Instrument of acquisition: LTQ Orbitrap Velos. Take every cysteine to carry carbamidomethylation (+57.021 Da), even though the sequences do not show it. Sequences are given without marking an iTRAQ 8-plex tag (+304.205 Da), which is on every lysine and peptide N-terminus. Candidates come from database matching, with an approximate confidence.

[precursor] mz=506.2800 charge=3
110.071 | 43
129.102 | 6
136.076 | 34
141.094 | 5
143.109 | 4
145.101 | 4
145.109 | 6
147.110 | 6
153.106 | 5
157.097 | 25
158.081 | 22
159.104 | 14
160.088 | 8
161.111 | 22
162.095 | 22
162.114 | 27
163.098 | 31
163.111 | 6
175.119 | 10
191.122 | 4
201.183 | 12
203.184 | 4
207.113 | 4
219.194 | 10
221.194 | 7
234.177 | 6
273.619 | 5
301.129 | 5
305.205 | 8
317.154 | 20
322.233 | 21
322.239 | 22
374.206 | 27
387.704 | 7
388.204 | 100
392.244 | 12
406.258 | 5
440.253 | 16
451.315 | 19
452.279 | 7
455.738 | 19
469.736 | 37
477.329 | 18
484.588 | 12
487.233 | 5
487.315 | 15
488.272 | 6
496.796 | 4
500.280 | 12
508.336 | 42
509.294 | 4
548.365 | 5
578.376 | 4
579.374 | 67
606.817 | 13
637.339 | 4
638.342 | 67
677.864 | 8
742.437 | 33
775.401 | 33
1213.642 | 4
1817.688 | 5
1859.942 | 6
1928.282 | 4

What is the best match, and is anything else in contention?
1. FGEHYAGK | near certain

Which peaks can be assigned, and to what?
b4++: 388.204
b3: 638.342
y3: 579.374
imm H: 110.071
y2: 508.336
b5++: 469.736
imm Y: 136.076
y4: 742.437
b4: 775.401
y1: 451.315
y5++: 440.253
precursor-H2O+++: 500.280
b1: 452.279
int HY: 301.129

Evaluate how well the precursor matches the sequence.
Calculated m/z 506.2838 implies an error of -7.5 ppm.

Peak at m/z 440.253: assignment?
Peak m/z 440.253 -> y5++: the last 5 residues (HYAGK), charge 2+.

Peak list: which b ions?
b1, b3, b4 and b5.

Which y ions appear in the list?
y1, y2, y3, y4 and y5.